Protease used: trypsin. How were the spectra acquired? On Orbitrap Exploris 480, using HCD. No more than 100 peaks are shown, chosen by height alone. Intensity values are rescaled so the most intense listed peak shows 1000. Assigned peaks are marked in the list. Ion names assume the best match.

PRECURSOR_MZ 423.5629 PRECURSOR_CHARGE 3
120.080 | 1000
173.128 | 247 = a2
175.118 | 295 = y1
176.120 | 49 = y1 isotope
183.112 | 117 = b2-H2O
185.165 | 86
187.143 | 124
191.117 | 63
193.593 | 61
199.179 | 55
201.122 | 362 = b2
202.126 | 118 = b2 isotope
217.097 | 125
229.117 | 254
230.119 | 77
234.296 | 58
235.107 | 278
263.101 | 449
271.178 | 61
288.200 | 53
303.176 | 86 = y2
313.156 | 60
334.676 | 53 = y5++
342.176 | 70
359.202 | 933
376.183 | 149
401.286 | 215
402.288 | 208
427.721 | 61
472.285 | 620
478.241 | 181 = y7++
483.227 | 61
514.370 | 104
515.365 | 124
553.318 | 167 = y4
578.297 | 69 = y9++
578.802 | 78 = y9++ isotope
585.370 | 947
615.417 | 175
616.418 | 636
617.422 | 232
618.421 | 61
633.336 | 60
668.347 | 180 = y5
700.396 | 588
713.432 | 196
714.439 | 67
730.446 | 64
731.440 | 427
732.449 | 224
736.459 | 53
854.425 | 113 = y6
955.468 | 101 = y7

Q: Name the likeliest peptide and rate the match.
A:
  LSLTWDHLQR [almost certain]

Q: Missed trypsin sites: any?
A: None were missed.

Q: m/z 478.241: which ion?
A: The identity of the m/z 478.241 peak is y7++: the last 7 residues (TWDHLQR), charge 2+.

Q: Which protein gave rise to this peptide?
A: Tetraspanin-21 (tsp-21, Q5WRN1), residues 143 to 152.

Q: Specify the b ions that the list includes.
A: b2.